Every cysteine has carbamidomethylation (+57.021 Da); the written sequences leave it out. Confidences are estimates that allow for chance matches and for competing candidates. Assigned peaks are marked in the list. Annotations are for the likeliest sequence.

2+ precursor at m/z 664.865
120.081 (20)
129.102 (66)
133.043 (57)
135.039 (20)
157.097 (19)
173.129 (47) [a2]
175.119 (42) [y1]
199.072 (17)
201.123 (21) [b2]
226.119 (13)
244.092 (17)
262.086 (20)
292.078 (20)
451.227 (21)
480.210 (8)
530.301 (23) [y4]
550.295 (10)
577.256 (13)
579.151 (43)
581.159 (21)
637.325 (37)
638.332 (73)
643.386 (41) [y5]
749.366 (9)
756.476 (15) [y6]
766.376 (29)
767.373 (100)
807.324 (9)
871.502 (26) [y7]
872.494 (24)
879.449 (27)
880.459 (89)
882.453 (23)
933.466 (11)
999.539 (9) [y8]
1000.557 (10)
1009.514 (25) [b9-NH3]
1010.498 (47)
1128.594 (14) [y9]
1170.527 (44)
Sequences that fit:
1) SLEQDILNIQR, probability 0.99
Modifications: none
Chemical formula: C56H97N17O20
Calculated monoisotopic mass: 1327.7096 Da
Intensity explained: 22%
Bond coverage: 7 of 10
Measured neutral mass: 1327.715 Da
Peptide ends: one end was not made by the enzyme

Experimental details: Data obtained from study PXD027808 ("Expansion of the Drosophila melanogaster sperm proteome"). The sample under study is from Drosophila melanogaster. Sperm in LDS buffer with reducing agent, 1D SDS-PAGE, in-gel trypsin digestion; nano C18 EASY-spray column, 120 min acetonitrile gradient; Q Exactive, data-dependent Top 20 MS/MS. The sample: strain: w1118; material: sperm from seminal vesicles; time: 7 days old; medium: cornmeal medium. Protein digestion was performed with trypsin. Note that the instrument was Q Exactive.